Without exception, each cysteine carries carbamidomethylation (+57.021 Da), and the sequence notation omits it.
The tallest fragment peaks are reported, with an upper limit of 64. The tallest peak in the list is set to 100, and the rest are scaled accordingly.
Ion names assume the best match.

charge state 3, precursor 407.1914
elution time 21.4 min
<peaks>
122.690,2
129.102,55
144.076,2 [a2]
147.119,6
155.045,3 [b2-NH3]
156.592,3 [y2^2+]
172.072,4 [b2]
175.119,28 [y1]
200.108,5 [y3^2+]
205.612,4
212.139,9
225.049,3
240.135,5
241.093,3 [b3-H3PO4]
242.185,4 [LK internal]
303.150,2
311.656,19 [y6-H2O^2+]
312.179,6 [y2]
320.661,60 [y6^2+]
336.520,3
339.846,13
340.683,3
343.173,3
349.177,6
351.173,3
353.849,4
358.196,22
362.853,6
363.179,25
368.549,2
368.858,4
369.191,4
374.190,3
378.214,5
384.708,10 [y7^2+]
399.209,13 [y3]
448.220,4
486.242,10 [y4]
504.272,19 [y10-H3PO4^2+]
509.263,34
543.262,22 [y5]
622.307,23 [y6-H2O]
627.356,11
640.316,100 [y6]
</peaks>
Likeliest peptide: NGS(ph)LKPGSSHR (confident)
Calculated mass: 1218.5506 Da
Precursor error: +1.4 ppm
Share of listed intensity explained: 58%
Bond coverage: 8 of 10
From protein: Tyrosine-protein kinase BTK (BTK, Q06187)
Taxon: Homo sapiens
Neutral mass: 1218.552 Da
Residues whose order the peaks leave open: N1-G2, S3-L4

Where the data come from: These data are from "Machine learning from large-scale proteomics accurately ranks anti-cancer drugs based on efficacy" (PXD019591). In terms of species, the sample is from Homo sapiens. Conditions of this sample: material: cancer cell line. Enzymatic digestion was performed using trypsin. The spectra were recorded on Q Exactive Plus.